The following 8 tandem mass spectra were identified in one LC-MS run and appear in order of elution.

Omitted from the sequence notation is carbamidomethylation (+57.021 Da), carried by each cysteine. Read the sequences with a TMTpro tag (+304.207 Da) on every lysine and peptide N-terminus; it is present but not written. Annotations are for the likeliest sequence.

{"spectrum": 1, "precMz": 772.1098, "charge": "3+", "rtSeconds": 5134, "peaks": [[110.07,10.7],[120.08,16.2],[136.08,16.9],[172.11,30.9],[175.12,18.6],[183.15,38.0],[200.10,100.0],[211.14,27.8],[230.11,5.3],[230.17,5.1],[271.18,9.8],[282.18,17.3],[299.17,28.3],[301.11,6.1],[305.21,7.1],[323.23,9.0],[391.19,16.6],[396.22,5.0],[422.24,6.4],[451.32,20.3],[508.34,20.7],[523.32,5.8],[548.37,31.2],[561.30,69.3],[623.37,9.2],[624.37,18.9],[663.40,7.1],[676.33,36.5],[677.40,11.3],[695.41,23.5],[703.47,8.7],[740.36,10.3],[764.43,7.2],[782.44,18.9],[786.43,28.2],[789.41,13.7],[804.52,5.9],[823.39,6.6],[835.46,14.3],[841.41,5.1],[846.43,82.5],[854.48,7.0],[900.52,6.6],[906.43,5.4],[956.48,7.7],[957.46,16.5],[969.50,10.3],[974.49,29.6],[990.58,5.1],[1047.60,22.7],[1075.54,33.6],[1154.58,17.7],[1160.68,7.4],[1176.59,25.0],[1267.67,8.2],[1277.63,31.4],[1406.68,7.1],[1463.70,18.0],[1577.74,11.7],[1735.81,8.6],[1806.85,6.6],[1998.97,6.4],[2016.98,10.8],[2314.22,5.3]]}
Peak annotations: {"imm(Y)": 136.08, "intact tag": 305.21, "y1": 451.32, "y2": 548.37, "y3": 663.40, "b4": 703.47, "b5": 804.52, "b7": 990.58, "b8": 1047.60, "b9": 1160.68}
Ranked matches:
#1 ITLATGEGLYQSIDPK 0.90

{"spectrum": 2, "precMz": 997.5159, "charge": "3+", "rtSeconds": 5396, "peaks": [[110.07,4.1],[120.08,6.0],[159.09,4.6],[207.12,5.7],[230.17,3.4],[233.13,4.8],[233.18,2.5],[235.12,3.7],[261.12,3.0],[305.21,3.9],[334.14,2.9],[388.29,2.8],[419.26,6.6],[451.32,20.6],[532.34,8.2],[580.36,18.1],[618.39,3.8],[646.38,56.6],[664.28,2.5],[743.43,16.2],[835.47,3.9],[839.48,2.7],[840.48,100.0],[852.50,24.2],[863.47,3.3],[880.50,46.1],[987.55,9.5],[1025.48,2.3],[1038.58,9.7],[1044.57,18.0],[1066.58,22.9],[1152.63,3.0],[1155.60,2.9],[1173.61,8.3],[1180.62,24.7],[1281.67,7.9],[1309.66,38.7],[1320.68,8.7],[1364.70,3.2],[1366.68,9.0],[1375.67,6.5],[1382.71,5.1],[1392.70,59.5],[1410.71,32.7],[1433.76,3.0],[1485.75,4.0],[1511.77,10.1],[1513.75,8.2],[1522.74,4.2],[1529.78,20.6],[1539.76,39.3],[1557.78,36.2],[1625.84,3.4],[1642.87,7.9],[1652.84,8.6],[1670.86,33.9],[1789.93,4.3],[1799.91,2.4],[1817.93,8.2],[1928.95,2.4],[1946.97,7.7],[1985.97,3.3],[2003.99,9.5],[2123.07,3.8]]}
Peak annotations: {"imm(H)": 110.07, "imm(F)": 120.08, "imm(W)": 159.09, "int PH-CO": 207.12, "int PY-CO": 233.13, "int PH": 235.12, "int PY": 261.12, "intact tag": 305.21, "int FEG": 334.14, "b1": 419.26, "y1": 451.32, "b2": 532.34, "y2": 580.36, "a3": 618.39, "b3": 646.38, "int PHWNE": 664.28, "y4": 840.48, "a5": 852.50, "b5-NH3": 863.47, "b5": 880.50, "y5": 987.55, "a6": 1038.58, "y6": 1044.57, "b6": 1066.58, "a7": 1152.63, "y7-H2O": 1155.60, "y7": 1173.61, "b7": 1180.62, "a8": 1281.67, "b8": 1309.66, "y8": 1320.68, "a9": 1382.71, "b9-H2O": 1392.70, "b9": 1410.71, "y9": 1433.76, "a10": 1529.78, "b10-H2O": 1539.76, "b10": 1557.78, "a11": 1642.87, "b11-H2O": 1652.84, "b11": 1670.86, "a12": 1789.93, "b12-H2O": 1799.91, "b12": 1817.93, "b13-H2O": 1928.95, "b13": 1946.97, "b14-H2O": 1985.97, "b14": 2003.99}
Ranked matches:
#1 NLNPHWNETFLFEGFPYEK 0.99

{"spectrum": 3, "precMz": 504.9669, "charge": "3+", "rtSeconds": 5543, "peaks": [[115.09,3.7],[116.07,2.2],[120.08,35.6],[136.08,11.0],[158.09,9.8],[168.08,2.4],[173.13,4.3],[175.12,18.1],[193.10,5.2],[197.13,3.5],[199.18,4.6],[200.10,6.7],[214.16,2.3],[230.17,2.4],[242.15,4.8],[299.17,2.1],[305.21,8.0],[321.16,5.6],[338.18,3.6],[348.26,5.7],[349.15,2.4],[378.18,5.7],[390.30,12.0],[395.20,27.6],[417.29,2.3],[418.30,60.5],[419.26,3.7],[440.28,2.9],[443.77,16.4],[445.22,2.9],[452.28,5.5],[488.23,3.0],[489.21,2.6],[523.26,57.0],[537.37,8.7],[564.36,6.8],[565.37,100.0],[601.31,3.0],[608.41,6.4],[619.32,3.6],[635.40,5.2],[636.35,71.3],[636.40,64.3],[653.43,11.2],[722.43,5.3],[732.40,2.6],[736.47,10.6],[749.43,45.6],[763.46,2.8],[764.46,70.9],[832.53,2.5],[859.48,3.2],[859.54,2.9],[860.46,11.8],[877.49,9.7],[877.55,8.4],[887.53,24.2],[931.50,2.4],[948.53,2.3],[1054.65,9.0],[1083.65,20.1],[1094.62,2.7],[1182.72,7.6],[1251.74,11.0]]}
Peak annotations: {"imm(F)": 120.08, "imm(Y)": 136.08, "y1-NH3": 158.09, "y1": 175.12, "int AQ": 200.10, "int QL-CO": 214.16, "int QL": 242.15, "int LQG": 299.17, "intact tag": 305.21, "y2-NH3": 321.16, "y2": 338.18, "int QGY": 349.15, "y3-NH3": 378.18, "a1": 390.30, "y3": 395.20, "b1": 418.30, "y4": 523.26, "a2": 537.37, "b2": 565.37, "a3": 608.41, "y5-NH3": 619.32, "y5": 636.35, "b3": 636.40, "y6-NH3": 732.40, "a4": 736.47, "y6": 749.43, "b4": 764.46, "b5-H2O": 859.54, "y7-NH3": 860.46, "y7": 877.49, "b5": 877.55, "y8-NH3": 931.50, "y8": 948.53}
Ranked matches:
#1 LFAQLLQGYR 0.99

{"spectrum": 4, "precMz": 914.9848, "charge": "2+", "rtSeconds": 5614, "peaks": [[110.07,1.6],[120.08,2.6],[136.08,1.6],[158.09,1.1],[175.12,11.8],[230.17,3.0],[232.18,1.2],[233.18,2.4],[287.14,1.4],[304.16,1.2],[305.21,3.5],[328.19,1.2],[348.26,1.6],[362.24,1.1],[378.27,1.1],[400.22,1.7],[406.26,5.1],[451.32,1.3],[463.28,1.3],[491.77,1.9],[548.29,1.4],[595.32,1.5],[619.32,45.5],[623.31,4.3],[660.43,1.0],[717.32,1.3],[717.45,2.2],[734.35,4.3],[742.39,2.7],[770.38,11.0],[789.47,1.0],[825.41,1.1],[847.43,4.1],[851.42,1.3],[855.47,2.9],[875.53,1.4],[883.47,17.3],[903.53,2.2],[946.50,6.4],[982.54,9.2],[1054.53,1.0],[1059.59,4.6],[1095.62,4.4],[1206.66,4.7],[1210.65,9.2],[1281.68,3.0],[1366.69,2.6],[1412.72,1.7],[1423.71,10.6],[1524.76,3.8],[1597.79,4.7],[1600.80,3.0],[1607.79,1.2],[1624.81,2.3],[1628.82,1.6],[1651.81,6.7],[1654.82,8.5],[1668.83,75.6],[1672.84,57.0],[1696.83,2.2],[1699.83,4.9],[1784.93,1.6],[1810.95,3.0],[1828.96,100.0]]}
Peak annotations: {"imm(F)": 120.08, "y1-NH3": 158.09, "y1": 175.12, "y2-NH3": 287.14, "y2": 304.16, "intact tag": 305.21, "int VID": 328.19, "a1": 378.27, "y3-NH3": 400.22, "b1": 406.26, "b2": 463.28, "y4": 548.29, "a3": 595.32, "y5": 619.32, "b3": 623.31, "y6-NH3": 717.32, "y6": 734.35, "a4": 742.39, "b4": 770.38, "y7": 847.43, "a5": 855.47, "b5": 883.47, "y8": 946.50, "b6": 982.54, "y9": 1059.59, "b7": 1095.62, "y10": 1206.66, "b8": 1210.65, "b9": 1281.68, "y11": 1366.69, "b10": 1412.72, "y12": 1423.71, "precursor": 1828.96}
Ranked matches:
#1 TGCFIVIDAMLER 0.99

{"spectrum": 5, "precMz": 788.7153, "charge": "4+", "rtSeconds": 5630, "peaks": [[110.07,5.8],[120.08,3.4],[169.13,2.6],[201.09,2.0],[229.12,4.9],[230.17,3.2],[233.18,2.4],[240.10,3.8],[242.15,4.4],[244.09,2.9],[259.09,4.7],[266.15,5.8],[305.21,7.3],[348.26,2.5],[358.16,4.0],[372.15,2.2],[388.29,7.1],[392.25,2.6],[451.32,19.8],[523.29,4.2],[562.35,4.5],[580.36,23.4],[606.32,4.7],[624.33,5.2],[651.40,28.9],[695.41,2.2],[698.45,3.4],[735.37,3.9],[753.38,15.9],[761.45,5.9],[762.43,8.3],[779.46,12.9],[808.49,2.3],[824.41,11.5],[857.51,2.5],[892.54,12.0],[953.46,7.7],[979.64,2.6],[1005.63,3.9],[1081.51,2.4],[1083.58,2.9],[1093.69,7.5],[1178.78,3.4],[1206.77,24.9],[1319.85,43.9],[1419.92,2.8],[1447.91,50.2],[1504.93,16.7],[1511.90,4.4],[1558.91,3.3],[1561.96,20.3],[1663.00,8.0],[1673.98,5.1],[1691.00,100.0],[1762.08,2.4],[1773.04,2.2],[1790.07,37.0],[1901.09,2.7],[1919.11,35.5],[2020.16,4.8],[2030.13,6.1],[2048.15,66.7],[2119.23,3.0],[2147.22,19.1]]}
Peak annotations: {"int AE": 201.09, "int EV": 229.12, "int LQ": 242.15, "int EN": 244.09, "int EE": 259.09, "intact tag": 305.21, "int EVE": 358.16, "int QGGE": 372.15, "y1": 451.32, "y2-H2O": 562.35, "y2": 580.36, "y3": 651.40, "y4-H2O": 761.45, "y4-NH3": 762.43, "y4": 779.46, "y5": 892.54, "b3": 979.64, "y6": 1005.63, "b4": 1093.69, "a5": 1178.78, "b5": 1206.77, "b6": 1319.85, "a7": 1419.92, "b7": 1447.91, "b8": 1504.93, "b9": 1561.96, "a10": 1663.00, "b10-NH3": 1673.98, "b10": 1691.00, "a11": 1762.08, "b11-NH3": 1773.04, "b11": 1790.07, "b12-H2O": 1901.09, "b12": 1919.11, "a13": 2020.16, "b13-H2O": 2030.13, "b13": 2048.15, "a14": 2119.23, "b14": 2147.22}
Ranked matches:
#1 KLENLLQGGEVEEVILQAEK 0.99

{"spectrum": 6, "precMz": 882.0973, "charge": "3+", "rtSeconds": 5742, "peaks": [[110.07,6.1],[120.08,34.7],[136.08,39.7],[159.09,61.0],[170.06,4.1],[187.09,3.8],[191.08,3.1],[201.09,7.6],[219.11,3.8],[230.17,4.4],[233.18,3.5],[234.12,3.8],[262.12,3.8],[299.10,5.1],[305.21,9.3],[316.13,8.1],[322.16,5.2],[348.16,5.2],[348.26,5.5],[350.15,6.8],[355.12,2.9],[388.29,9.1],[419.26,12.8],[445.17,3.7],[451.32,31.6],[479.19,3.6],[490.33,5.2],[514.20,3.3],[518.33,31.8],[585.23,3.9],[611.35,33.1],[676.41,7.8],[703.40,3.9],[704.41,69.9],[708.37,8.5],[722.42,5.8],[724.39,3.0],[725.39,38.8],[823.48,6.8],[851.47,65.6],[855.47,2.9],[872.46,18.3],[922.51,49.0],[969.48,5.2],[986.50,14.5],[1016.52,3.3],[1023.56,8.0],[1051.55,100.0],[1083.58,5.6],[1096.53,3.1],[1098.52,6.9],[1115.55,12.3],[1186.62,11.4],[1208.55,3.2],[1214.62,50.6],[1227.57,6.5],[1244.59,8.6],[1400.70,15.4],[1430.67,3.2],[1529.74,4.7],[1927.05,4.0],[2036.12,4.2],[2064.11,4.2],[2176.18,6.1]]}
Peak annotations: {"imm(F)": 120.08, "imm(Y)": 136.08, "imm(W)": 159.09, "int AE": 201.09, "int FA": 219.11, "int NF-CO": 234.12, "int NF": 262.12, "intact tag": 305.21, "int WE": 316.13, "int YW-CO": 322.16, "int FAE": 348.16, "int YW": 350.15, "b1": 419.26, "int WEE": 445.17, "y1": 451.32, "int EYW": 479.19, "a2": 490.33, "b2": 518.33, "y2": 611.35, "a3": 676.41, "b3": 704.41, "y3-NH3": 708.37, "y3": 725.39, "a4": 823.48, "b4": 851.47, "y4": 872.46, "b5": 922.51, "y5-NH3": 969.48, "y5": 986.50, "a6": 1023.56, "b6": 1051.55, "y6-NH3": 1098.52, "y6": 1115.55, "a7": 1186.62, "b7": 1214.62, "y7-NH3": 1227.57, "y7": 1244.59, "b8": 1400.70, "y8": 1430.67, "b9": 1529.74}
Ranked matches:
#1 NVWFAEYWEENFNCK 0.99

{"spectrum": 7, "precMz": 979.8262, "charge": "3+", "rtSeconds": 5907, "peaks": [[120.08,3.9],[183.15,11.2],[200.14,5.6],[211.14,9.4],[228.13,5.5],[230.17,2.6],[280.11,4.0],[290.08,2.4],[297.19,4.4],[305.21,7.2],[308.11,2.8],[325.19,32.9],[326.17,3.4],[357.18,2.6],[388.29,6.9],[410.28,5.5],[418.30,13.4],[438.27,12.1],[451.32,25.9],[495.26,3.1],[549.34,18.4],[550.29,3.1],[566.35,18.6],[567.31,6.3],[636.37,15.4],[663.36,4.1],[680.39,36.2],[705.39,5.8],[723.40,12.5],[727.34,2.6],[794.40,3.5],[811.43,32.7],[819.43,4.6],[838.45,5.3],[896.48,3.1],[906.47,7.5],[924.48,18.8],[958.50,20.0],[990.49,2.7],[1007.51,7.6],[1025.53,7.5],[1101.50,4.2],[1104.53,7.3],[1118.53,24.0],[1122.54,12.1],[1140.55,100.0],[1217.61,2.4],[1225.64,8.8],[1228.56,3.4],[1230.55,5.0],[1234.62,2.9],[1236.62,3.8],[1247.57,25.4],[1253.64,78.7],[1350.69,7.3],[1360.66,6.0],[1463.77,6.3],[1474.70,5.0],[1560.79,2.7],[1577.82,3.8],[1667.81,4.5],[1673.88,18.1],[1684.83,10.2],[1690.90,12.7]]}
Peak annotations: {"imm(F)": 120.08, "int LP-CO": 183.15, "int LN-CO": 200.14, "int LP": 211.14, "int LN": 228.13, "int CF-CO": 280.11, "int EC": 290.08, "intact tag": 305.21, "int CF": 308.11, "int PLN": 325.19, "int DLP": 326.17, "int NIE": 357.18, "b1": 418.30, "int LPLN": 438.27, "y1": 451.32, "b2": 549.34, "y2": 566.35, "int PLNIE": 567.31, "b3": 636.37, "y3-NH3": 663.36, "y3": 680.39, "b4-H2O": 705.39, "b4": 723.40, "int PLNIEC": 727.34, "y4": 811.43, "b5-H2O": 819.43, "a6": 896.48, "b6-H2O": 906.47, "b6": 924.48, "y5": 958.50, "b7": 1025.53, "y6-NH3": 1101.50, "y6": 1118.53, "b8-H2O": 1122.54, "b8": 1140.55, "a9": 1225.64, "y7-NH3": 1230.55, "b9-NH3": 1236.62, "y7": 1247.57, "b9": 1253.64, "b10": 1350.69, "y8": 1360.66, "b11": 1463.77, "y9": 1474.70, "b12-NH3": 1560.79, "b12": 1577.82, "y11-NH3": 1667.81, "b13-NH3": 1673.88, "y11": 1684.83, "b13": 1690.90}
Ranked matches:
#1 LMSSNSTDLPLNIECFMNDK 0.99

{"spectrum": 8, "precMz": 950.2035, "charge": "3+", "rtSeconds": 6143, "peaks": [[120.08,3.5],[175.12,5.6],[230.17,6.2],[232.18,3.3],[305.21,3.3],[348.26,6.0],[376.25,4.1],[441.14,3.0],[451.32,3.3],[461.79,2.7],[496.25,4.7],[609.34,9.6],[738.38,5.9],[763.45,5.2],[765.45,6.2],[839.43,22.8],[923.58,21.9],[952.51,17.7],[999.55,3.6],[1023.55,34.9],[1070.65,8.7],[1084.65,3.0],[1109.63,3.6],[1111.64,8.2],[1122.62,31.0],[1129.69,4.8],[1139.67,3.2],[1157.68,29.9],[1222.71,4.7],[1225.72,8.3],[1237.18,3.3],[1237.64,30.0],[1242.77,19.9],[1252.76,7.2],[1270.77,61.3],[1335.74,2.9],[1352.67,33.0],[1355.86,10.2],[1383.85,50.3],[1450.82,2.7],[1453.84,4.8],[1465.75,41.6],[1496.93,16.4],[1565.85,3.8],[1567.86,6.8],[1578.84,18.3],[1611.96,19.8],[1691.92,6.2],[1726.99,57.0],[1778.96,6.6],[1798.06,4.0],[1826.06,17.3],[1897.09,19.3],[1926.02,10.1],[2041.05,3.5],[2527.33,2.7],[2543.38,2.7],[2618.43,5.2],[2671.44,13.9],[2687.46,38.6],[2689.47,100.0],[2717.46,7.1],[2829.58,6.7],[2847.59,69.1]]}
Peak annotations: {"imm(F)": 120.08, "y1": 175.12, "intact tag": 305.21, "a1": 348.26, "b1": 376.25, "y4": 496.25, "y5": 609.34, "y6": 738.38, "y7": 839.43, "b3": 923.58, "y8": 952.51, "y9": 1023.55, "b4": 1070.65, "b15-H2O²⁺": 1111.64, "y10": 1122.62, "a5": 1129.69, "b5-H2O": 1139.67, "b5": 1157.68, "y19²⁺": 1237.18, "y11": 1237.64, "a6": 1242.77, "b6-H2O": 1252.76, "b6": 1270.77, "y12": 1352.67, "a7": 1355.86, "b7": 1383.85, "y13": 1465.75, "b8": 1496.93, "y14": 1578.84, "b9": 1611.96, "y15": 1691.92, "b10": 1726.99, "y16": 1778.96, "a11": 1798.06, "b11": 1826.06, "b12": 1897.09, "y17": 1926.02, "y18": 2041.05}
Ranked matches:
#1 AKDFSLILDDVAITELSFSR 0.99

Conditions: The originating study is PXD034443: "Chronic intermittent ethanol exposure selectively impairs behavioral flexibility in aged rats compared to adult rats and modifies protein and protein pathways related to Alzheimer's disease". The biological material was derived from Rattus norvegicus. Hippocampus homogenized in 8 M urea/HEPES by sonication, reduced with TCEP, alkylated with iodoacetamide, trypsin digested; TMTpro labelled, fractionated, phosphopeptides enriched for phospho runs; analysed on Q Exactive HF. Cleaved with trypsin. The peptides were measured on Q Exactive HF.